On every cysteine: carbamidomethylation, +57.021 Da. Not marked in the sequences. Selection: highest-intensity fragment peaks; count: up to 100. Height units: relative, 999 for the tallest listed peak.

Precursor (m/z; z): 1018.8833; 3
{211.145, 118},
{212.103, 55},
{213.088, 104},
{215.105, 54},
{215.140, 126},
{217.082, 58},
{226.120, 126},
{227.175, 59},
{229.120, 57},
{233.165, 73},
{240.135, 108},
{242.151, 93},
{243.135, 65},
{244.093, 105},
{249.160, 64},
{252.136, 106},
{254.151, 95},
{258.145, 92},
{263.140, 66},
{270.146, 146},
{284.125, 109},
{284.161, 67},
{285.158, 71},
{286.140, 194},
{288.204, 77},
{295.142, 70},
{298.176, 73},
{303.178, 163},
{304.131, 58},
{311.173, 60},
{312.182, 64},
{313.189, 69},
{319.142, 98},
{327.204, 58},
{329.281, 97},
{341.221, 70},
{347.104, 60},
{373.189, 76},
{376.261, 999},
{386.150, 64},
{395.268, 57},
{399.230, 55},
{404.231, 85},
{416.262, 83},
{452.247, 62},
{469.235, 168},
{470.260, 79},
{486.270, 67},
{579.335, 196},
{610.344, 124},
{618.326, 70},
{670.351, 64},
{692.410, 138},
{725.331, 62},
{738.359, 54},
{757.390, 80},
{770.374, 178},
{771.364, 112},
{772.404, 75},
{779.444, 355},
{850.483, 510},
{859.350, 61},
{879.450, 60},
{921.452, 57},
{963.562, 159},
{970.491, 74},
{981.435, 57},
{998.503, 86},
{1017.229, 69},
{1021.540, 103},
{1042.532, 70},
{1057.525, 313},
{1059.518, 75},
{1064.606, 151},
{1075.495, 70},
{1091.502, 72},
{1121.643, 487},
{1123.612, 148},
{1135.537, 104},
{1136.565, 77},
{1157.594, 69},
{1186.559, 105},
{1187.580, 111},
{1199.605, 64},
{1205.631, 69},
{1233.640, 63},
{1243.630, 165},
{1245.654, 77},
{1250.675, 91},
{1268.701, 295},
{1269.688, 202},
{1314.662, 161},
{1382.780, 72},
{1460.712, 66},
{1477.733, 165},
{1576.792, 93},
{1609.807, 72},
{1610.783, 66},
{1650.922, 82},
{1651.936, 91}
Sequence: TLSEEGSTASGAILSPTALFGTLASLYLGAR
Estimated probability: 0.90
Modifications: none
Molecular formula: C135H220N34O46
Monoisotopic mass: 3053.5921 Da
Mass error: +11.8 ppm
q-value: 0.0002
Source protein: Angiotensinogen (AGT, A0A286X772)
Identified fragments: 850.483 y8, 1121.643 y11, 779.444 y7, 1268.701 y12, 579.335 y5, 286.140 int SPT, 303.178 y3, 963.562 y9, 1064.606 y10, 270.146 int PTA, 692.410 y6, 215.140 b2, 252.136 int PTA-H2O, 1186.559 b13-H2O, 242.151 int GAI, 1651.936 y16 iso1, 1250.675 y12-H2O, 416.262 y4, 1650.922 y16, 298.176 int LSP, 1091.502 b12, 284.161 b3-H2O, 399.230 y4-NH3

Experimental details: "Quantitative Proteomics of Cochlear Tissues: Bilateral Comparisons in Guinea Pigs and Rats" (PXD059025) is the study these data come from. Species in the dataset: Rattus norvegicus and Cavia porcellus. Sample details: run type: fraction series; material: cochlea (whole tissue); health: healthy; extract: SDS-PAGE in-gel trypsin digest; fraction: gel slice 4. The proteins underwent trypsin digestion. Fragmentation by HCD; spectra measured on Q Exactive.